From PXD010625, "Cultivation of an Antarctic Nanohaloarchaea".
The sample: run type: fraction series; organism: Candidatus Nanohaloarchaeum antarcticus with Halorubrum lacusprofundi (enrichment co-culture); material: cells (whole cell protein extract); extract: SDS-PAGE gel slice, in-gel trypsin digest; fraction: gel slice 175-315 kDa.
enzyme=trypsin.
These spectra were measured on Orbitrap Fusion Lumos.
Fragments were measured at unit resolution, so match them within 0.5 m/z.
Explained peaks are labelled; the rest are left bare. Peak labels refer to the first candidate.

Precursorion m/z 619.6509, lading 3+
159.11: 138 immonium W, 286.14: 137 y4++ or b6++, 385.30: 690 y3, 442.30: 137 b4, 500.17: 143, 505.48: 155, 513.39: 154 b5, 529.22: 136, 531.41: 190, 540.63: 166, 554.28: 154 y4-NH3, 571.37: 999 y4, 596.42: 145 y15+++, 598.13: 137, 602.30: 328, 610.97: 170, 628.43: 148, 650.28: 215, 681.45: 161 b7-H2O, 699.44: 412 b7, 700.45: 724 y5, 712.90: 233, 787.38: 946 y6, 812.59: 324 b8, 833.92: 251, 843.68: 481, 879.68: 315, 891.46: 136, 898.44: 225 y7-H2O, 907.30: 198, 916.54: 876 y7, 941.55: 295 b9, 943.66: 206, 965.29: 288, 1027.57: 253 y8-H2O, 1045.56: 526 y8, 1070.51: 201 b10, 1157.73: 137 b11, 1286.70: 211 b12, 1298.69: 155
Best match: AKELAGELEESEWPIR
Estimated probability: 99%
Mass error: -0.4 ppm
Observed mass: 1855.931 Da